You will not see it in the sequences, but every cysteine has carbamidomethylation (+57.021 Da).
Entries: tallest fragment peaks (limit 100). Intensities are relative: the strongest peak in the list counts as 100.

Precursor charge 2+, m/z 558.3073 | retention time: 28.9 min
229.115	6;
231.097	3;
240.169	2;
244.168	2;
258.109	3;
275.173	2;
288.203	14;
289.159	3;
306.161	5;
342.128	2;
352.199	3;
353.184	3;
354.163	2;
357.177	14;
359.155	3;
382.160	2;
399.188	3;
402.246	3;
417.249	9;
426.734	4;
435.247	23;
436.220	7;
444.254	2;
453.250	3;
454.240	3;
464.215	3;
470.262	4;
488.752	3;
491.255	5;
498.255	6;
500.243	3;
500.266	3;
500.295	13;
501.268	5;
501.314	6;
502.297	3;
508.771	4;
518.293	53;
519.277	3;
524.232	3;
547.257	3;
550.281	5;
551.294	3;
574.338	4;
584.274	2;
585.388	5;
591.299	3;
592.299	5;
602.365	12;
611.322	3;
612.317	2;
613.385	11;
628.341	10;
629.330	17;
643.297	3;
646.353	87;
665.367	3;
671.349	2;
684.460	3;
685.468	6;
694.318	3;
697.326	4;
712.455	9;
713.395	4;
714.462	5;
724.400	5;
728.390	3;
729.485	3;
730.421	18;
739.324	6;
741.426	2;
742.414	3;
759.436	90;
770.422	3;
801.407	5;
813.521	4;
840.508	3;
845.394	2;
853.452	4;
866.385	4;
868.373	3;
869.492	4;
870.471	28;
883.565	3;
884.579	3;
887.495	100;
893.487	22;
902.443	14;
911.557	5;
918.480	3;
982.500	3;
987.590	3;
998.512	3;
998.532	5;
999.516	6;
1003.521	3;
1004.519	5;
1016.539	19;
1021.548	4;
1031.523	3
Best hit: VEQLQTELR
Estimated probability: 0.99
Lower-ranked matches: n/a
Modified residues: none
Chemical formula: C47H82N14O17
Bonds covered: 7 of 8
Observed mass: 1114.600 Da
Residues the ladder does not order: L8-R9
Peak assignments: 231.097 [int(TE)]; 258.109 [int(EQ)]; 288.203 [y2]; 357.177 [b3]; 359.155 [int(QTE)]; 417.249 [y3]; 435.247 [y7-H2O²⁺]; 444.254 [y7²⁺]; 470.262 [b4]; 501.268 [y4-NH3]; 508.771 [y8²⁺]; 518.293 [y4]; 628.341 [y5-H2O]; 629.330 [y5-NH3]; 646.353 [y5]; 741.426 [y6-H2O]; 742.414 [y6-NH3]; 759.436 [y6]; 869.492 [y7-H2O]; 870.471 [y7-NH3]; 887.495 [y7]; 998.532 [y8-H2O]; 999.516 [y8-NH3]; 1016.539 [y8]
Probable co-eluting peptide: RVMLLVQAGK (2+, m/z 557.84): 275.173 [y3]; 502.297 [y5]; 613.385 [b5]; 712.455 [b6]; 840.508 [b7]

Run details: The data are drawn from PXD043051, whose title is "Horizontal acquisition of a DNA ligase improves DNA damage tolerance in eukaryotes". This one is from Adineta vaga. Recorded for this sample: material: whole animal soluble protein extract. Proteolysis: trypsin. Instrument | timsTOF Pro.